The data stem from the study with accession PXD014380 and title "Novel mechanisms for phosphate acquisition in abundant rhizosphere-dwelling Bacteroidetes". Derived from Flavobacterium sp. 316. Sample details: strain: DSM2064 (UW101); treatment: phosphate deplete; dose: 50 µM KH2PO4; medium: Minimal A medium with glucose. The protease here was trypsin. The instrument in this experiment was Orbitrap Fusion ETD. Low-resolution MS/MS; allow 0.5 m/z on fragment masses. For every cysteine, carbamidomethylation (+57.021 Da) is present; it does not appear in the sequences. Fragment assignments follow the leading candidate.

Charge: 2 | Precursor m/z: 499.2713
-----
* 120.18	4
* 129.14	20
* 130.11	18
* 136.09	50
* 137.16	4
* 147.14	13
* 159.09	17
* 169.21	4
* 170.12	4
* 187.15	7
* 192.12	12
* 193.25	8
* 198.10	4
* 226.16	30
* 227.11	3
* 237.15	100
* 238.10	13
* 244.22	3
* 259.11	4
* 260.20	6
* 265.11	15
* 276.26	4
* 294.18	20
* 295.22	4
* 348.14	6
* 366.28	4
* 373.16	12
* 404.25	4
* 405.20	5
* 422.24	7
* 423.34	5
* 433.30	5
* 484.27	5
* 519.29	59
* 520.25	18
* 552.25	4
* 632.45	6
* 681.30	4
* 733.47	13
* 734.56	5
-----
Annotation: imm F at 120.18, y1-18 at 129.14, imm Y at 136.09, y1 at 147.14, a2 at 237.15, y4(2+) at 260.20, b2 at 265.11, y2-18 at 276.26, y2 at 294.18, b3-18 at 348.14, b3 at 366.28, y3-18 at 404.25, y3-17 at 405.20, y3 at 422.24, y4 at 519.29, y4 isotope at 520.25, y5 at 632.45, y6 at 733.47, y6 isotope at 734.56
Interpretation: TYTLPQFK
Probability correct: 0.99
Formula: C48H72N10O13
Bonds covered: 6 of 7
Measured neutral mass: 996.528 Da
Order not shown by the fragments: T1-Y2